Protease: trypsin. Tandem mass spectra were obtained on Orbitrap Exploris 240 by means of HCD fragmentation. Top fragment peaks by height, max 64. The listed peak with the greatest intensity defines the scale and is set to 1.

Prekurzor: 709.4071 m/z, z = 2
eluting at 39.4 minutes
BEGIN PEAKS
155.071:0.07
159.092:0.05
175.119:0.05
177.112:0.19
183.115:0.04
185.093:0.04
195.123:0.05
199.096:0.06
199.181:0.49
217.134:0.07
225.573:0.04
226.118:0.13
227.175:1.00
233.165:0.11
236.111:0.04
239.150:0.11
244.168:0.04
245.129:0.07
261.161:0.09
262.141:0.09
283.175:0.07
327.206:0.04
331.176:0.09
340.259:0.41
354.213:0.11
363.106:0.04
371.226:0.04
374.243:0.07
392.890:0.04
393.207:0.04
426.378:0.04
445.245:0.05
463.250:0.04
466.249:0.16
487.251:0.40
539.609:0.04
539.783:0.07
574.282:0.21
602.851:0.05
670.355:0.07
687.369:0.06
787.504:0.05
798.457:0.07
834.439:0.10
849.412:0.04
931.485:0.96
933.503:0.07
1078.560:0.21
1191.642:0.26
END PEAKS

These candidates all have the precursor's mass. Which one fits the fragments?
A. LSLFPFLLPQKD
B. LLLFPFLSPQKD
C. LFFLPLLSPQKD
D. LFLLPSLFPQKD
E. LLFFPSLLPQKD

LLLFPFLSPQKD, listed as B.

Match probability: 99%
Annotation: 262.141 is y_2, 487.251 is y_4, 574.282 is y_5, 687.369 is y_6, 834.439 is y_7, 931.485 is y_8, 466.249 is y_8^2, 1078.560 is y_9, 539.783 is y_9^2, 1191.642 is y_10, 227.175 is b_2, 340.259 is b_3, 199.181 is a_2, 185.093 is int(SP), 217.134 is int(FP-CO), 226.118 is int(PQ), 233.165 is int(LF-CO), 245.129 is int(FP), 261.161 is int(LF), 354.213 is int(PQK), 374.243 is int(LLF), 445.245 is int(PFLS), 670.355 is int(PFLSPQ)